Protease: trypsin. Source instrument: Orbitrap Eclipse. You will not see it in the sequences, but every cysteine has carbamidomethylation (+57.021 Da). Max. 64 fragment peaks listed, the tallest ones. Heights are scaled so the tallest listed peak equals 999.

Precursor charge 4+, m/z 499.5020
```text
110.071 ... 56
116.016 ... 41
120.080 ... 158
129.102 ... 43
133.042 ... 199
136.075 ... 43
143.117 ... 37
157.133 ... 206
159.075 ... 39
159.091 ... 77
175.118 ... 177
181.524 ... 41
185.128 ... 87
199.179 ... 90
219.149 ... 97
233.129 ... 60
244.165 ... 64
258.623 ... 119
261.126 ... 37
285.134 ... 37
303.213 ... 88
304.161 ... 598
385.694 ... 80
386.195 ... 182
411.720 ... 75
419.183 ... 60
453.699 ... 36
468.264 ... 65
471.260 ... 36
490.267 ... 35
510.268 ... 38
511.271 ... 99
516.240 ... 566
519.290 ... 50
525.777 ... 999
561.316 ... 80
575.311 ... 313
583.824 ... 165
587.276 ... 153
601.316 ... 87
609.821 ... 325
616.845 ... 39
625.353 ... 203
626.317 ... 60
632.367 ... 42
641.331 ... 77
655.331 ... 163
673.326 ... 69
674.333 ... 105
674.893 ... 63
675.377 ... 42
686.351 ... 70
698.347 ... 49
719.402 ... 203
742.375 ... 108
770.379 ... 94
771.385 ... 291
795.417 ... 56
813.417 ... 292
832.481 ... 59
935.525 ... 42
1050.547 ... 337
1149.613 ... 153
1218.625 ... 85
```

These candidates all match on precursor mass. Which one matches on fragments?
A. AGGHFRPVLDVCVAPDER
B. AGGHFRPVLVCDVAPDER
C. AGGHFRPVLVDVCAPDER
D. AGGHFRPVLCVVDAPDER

The answer is AGGHFRPVLDVCVAPDER, option A. The number of matched b and y ions is 16 for A, 12 for B, 12 for C and 10 for D.

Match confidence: firm, 99%
Fragment matches:
| m/z | ion |
|---|---|
| 110.071 | immonium H |
| 120.080 | immonium F |
| 133.042 | immonium C(cam) |
| 175.118 | y1 |
| 258.623 | y4++ |
| 285.134 | y5-H2O++ |
| 304.161 | y2 |
| 411.720 | b8++ |
| 419.183 | y3 |
| 468.264 | b9++ |
| 516.240 | y4 |
| 525.777 | b10++ |
| 575.311 | b11++ |
| 587.276 | y5 |
| 626.317 | b6 |
| 655.331 | b12++ |
| 686.351 | y6 |
| 935.525 | b9 |
| 1050.547 | b10 |
| 1149.613 | b11 |